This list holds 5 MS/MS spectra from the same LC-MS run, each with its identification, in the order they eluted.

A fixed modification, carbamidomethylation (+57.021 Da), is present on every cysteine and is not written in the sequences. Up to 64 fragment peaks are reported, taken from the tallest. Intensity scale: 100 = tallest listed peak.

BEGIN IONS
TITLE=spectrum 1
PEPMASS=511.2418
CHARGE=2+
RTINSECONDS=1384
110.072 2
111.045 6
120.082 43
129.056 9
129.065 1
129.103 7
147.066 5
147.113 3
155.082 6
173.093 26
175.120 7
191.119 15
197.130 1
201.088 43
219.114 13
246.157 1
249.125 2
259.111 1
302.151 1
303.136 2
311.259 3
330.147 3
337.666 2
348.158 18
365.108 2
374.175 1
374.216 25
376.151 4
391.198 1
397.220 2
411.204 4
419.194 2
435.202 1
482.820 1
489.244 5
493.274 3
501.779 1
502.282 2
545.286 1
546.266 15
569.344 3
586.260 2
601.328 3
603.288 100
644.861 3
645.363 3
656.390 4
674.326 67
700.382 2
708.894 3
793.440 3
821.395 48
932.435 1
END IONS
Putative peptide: AEFAGGDGAAR
P(correct): 0.99
Ions assigned:
  603.288 y7
  674.326 y8
  821.395 y9
  201.088 b2
  120.082 imm(F)
  173.093 a2
  374.216 y4
  348.158 b3
  191.119 internal FA-CO
  546.266 y6
  219.114 internal FA
  175.120 y1
  489.244 y5
  411.204 y9++
  330.147 b3-H2O
  586.260 y7-NH3
  419.194 b4
  337.666 y8++
  302.151 y7++
  246.157 y2
  932.435 y10-H2O
  391.198 a4
  129.065 internal AG

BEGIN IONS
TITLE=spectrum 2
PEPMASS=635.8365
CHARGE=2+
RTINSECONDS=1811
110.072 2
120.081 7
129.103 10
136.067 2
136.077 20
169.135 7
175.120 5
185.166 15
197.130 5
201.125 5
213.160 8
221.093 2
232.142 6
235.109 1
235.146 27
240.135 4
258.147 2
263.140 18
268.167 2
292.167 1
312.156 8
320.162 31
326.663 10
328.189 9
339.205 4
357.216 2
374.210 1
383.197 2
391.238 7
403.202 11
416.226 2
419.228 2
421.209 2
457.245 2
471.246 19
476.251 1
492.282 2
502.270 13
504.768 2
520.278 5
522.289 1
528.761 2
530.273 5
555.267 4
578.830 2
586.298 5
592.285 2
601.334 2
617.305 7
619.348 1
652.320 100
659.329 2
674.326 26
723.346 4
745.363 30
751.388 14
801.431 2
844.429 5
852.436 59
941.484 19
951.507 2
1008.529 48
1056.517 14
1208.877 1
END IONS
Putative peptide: VYGVTVPGHEGR
P(correct): 0.99
Ions assigned:
  652.320 y6
  852.436 y8
  1008.529 y10
  320.162 b3
  235.146 a2
  136.077 imm(Y)
  263.140 b2
  751.388 y7
  502.270 b5-H2O
  326.663 y6++
  391.238 a4
  169.135 internal VP-CO
  232.142 y2
  586.298 y11++
  197.130 internal VP
  201.125 internal VT
  520.278 b5
  175.120 y1
  240.135 internal GVT-H2O
  555.267 y5
  110.072 imm(H)
  601.334 b6-H2O
  421.209 internal YGVT
  951.507 y9
  221.093 internal YG
  258.147 internal GVT
  357.216 internal GVTV
  504.768 y10++
  419.228 b4
  492.282 a5
  476.251 y9++
  292.167 a3
  619.348 b6

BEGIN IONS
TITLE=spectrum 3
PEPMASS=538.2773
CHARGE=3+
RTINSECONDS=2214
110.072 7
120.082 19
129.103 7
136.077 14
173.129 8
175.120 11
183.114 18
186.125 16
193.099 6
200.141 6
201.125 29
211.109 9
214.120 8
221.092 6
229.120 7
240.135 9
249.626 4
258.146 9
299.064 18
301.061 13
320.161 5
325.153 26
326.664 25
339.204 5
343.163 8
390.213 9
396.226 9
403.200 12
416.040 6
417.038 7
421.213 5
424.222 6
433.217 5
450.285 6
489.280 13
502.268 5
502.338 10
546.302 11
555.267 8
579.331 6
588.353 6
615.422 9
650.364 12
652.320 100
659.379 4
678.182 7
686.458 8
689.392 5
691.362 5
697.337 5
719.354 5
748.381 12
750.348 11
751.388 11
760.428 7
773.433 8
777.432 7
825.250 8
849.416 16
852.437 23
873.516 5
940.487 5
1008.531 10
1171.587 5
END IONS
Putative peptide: EVNVYGVTVPGHEGR
P(correct): 0.99
Ions assigned:
  652.320 y6
  201.125 a2
  325.153 b3-H2O
  326.664 y6++
  852.437 y8
  186.125 internal VN-CO
  136.077 imm(Y)
  175.120 y1
  751.388 y7
  1008.531 y10
  240.135 internal GVT-H2O
  211.109 b2-H2O
  258.146 internal GVT
  214.120 internal VN
  555.267 y5
  343.163 b3
  110.072 imm(H)
  229.120 b2
  424.222 b4-H2O
  221.092 internal YG
  193.099 internal YG-CO
  320.161 internal VYG
  1171.587 y11
  421.213 internal YGVT
  249.626 y4++

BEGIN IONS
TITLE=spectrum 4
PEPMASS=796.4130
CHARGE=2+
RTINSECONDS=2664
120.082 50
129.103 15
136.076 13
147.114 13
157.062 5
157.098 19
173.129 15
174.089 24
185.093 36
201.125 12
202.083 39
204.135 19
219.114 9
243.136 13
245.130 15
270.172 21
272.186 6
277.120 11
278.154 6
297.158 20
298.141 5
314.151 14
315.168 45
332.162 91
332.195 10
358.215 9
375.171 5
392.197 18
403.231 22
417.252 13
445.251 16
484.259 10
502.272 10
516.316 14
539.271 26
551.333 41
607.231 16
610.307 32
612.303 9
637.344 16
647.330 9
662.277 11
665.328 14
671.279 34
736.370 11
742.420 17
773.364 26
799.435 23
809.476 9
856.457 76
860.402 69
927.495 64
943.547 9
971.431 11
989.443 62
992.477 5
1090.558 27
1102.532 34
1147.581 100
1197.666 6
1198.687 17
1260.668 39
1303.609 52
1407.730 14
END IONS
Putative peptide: SPFLGYAGGPELAQGK
P(correct): 0.99
Ions assigned:
  1147.581 y12
  332.162 b3
  856.457 y9
  927.495 y10
  120.082 imm(F)
  315.168 y3-NH3
  1260.668 y13
  185.093 b2
  1090.558 y11
  799.435 y8
  403.231 y4
  204.135 y2
  157.098 a2
  742.420 y7
  445.251 b4
  245.130 internal PF
  129.103 y1-H2O
  314.151 b3-H2O
  1407.730 y14
  665.328 b6
  516.316 y5
  417.252 a4
  147.114 y1
  136.076 imm(Y)
  243.136 internal EL
  736.370 b7
  332.195 y3
  484.259 b5-H2O
  502.272 b5
  358.215 internal PFL

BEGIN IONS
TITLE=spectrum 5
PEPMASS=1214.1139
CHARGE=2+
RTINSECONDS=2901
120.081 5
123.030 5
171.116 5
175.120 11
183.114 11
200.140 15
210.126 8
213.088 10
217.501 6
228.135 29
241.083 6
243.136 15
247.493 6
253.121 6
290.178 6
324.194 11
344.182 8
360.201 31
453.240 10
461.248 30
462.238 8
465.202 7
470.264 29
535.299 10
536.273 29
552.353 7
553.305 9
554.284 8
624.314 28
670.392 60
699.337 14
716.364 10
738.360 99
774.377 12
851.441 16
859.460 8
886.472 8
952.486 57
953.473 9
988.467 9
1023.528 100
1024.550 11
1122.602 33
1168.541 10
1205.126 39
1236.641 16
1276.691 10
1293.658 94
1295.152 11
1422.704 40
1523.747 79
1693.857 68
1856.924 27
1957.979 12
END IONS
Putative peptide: QVLETYGLTEGNVATINYTGQR
P(correct): 0.99
Ions assigned:
  1023.528 y9
  738.360 y6
  1293.658 y12
  1523.747 y14
  1693.857 y16
  952.486 y8
  1422.704 y13
  1122.602 y10
  360.201 y3
  461.248 y4
  228.135 b2
  470.264 b4
  624.314 y5
  1856.924 y17
  851.441 y7
  1236.641 y11
  200.140 a2
  243.136 internal LE
  774.377 b7-NH3
  1957.979 y18
  324.194 b3-NH3
  175.120 y1
  716.364 b6-H2O
  453.240 b4-NH3
  553.305 b5-H2O
  554.284 b5-NH3
  886.472 b8-H2O
  210.126 b2-H2O
  344.182 internal LET

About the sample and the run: Material from Homo sapiens was analysed. Fragment ions were generated by HCD.